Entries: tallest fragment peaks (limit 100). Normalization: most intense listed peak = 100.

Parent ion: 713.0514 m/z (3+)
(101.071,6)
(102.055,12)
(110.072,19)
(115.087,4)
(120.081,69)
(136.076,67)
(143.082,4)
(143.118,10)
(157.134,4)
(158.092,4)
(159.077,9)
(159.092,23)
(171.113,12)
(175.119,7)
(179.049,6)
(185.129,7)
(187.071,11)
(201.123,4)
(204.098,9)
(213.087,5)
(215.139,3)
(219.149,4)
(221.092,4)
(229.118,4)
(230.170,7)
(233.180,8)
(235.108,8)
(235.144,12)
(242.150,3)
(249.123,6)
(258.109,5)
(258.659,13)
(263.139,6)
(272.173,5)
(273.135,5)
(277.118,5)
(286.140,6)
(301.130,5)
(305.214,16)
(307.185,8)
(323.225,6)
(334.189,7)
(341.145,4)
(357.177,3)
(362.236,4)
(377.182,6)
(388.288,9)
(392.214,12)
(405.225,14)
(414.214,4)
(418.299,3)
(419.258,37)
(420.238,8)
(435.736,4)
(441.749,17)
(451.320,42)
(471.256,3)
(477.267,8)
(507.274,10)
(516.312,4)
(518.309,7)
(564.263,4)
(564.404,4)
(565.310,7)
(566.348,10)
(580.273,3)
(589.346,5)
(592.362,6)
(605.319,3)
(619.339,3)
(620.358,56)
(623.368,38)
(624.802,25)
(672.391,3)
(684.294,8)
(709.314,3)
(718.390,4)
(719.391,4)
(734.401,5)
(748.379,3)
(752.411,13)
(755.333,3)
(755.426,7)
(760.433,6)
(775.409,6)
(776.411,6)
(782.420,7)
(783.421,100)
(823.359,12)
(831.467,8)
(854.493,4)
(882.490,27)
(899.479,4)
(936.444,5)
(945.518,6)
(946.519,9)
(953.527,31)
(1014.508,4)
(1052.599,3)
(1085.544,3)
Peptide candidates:
1) [TMTpro]-DSLYVAVADFEGDK[TMTpro]: almost certain
Modified residues: a TMTpro tag on the N-terminus and a TMTpro tag on K14; Elemental formula: C84[13C]14H151N17[15N]4O31; Calculated mass: 2136.1236 Da; Precursor error: +4.1 ppm; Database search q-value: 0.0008; Species: Homo sapiens; Order not fixed by the main ion series: none
Peak labels:
451.32 y(1)
566.35 y(2)
623.37 y(3)
752.41 y(4)
899.48 y(5)
1014.51 y(6)
1085.54 y(7)
420.24 b(1)
507.27 b(2)
620.36 b(3)
783.42 b(4)
882.49 b(5)
953.53 b(6)
1052.60 b(7)
734.40 y(4)-18
592.36 a(3)
755.43 a(4)
854.49 a(5)
143.12 int. VA-28
159.08 int. AD-28
171.11 int. VA
187.07 int. AD
201.12 int. SL
235.14 int. YV-28
242.15 int. AVA
249.12 int. FE-28
263.14 int. YV
277.12 int. FE
286.14 int. VAD
357.18 int. AVAD
102.06 imm(E)
120.08 imm(F)
136.08 imm(Y)
305.21 cleaved tag

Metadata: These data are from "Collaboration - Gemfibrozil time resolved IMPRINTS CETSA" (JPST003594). The sample was taken from Homo sapiens. PC3 cells treated with gemfibrozil or DMSO, heat-challenged at several temperatures, soluble proteins digested, TMT16 labelled and pooled per temperature, fractionated offline, analysed on a Q Exactive. Sample conditions: strain: PC3; fraction: 7. enzyme=trypsin. MS/MS on Q Exactive, fragmentation by HCD.